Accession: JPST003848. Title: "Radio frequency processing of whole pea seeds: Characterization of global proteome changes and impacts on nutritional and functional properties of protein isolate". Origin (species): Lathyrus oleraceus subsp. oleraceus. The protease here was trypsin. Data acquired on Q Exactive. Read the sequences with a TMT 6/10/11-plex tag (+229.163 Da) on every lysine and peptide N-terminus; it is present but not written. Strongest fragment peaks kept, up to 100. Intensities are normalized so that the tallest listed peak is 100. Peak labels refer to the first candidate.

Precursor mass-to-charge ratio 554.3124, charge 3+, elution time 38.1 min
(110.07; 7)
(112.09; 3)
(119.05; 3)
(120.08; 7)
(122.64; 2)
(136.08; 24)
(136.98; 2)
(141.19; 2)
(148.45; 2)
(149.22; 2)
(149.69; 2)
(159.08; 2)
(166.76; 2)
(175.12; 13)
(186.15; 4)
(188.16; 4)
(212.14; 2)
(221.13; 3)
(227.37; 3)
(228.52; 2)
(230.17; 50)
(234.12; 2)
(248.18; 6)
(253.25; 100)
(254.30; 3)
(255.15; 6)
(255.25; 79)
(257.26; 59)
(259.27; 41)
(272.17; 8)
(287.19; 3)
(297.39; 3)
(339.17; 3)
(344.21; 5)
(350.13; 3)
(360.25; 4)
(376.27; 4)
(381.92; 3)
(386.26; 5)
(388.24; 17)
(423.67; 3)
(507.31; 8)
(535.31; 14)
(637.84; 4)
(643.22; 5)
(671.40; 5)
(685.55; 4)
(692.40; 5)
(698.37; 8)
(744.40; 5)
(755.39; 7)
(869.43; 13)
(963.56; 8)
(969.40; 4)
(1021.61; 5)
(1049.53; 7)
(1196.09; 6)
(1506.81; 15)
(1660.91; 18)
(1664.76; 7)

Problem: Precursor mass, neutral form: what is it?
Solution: A neutral mass of 1659.915 Da follows from (m/z − 1.00728) × 3.

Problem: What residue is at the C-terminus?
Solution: Arginine (R).

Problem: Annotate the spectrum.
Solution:
ion	m/z
y1	175.12
y2	272.17
y6	963.56
b1	287.19
b2	388.24
b3	535.31
b4	698.37
b5	755.39
b6	869.43
y2-NH3	255.15
a2	360.25
a3	507.31
precursor	1660.91
int(GNYK)	692.40
imm(R-NH3)	112.09
imm(F)	120.08
imm(Y)	136.08
intact tag	230.17

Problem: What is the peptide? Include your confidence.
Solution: GTFYGNYKPR
Confidence: 0.99

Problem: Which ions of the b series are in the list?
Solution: b1, b2, b3, b4, b5 and b6.